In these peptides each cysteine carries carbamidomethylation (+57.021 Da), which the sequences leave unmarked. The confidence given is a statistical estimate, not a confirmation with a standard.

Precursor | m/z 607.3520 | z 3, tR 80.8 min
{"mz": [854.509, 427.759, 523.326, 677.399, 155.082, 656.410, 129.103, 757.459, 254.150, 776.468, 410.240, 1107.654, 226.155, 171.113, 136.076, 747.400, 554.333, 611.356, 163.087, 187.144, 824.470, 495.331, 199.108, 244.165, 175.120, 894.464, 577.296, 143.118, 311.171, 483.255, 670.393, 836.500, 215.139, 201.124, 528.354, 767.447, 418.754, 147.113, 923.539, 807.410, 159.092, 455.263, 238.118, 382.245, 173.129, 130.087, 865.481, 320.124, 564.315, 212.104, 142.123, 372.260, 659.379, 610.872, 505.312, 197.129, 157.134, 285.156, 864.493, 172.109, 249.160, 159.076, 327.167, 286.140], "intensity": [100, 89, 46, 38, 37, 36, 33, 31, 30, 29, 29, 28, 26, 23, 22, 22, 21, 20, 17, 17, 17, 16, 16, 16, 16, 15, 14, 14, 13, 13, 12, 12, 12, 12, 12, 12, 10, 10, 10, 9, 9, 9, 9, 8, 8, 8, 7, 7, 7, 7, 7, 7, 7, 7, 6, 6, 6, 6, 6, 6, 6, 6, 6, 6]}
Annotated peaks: y1 +K = 147.11 | y2 +P = 244.17 | y3 +K = 372.26 | y5 +GV = 528.35 | y7 +GA = 656.41 | y8 +T = 757.46 | y9 +P = 854.51 | y9^2 = 427.76 | y12 +PGV = 1107.65 | y12^2 = 554.33 | y13^2 +L = 610.87 | y1-H2O = 129.10 | y1-NH3 = 130.09 | y2-H2O = 226.16 | y9-H2O = 836.50 | y9-H2O^2 = 418.75 | a1 = 163.09 | int PGV = 254.15 | int GAGV = 285.16 | int PGVG = 311.17 | int PTGA = 327.17 | int GVKP = 382.25 | int PGVGV = 410.24 | int PTGAGV = 483.26 | int PGVGVL = 523.33
Peptide: [Carbamyl]-FPGVGVLPGVPTGAGVKPK
Probability correct: 0.99
Runners-up: none
Mods: carbamylation on the N-terminus; Elemental formula: C85H138N22O22; Explained intensity: 55%; Bonds covered: 9 of 18; Observed mass: 1819.034 Da

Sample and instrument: This sample is of Homo sapiens origin. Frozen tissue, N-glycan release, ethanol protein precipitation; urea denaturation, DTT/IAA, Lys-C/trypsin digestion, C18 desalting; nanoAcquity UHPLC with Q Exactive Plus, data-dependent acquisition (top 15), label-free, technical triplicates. Digestion enzyme: trypsin. The peptide ions were fragmented by HCD.